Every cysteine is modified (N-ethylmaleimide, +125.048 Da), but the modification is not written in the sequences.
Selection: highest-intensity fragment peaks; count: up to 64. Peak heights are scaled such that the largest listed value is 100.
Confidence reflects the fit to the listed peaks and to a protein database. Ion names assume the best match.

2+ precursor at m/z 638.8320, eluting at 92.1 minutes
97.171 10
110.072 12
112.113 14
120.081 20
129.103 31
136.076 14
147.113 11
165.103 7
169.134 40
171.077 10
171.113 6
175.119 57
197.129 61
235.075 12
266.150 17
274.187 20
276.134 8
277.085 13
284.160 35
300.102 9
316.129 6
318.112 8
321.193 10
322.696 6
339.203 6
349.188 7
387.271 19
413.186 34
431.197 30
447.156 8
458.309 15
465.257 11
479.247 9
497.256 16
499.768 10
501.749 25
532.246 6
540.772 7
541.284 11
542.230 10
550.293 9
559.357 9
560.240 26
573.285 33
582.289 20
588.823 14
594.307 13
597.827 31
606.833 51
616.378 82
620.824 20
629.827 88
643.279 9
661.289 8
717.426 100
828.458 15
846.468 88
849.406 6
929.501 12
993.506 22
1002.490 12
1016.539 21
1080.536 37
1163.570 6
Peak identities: -
Candidate peptides: unknown

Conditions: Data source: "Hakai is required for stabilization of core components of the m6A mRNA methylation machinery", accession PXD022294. The sample was prepared from Drosophila melanogaster. S2R+ cells depleted by dsRNA over 6 days, MG132 for 6 h before RIPA lysis; SILAC heavy/light lysates mixed 1:1, in-gel trypsin digestion, C18 StageTips; LC-MS/MS on Q Exactive Plus, MaxQuant quantification. Sample details: strain: S2R+; material: cells; genotype: control knockdown (lacZ dsRNA). Proteolysis: trypsin. Run on Q Exactive Plus, fragmented with HCD.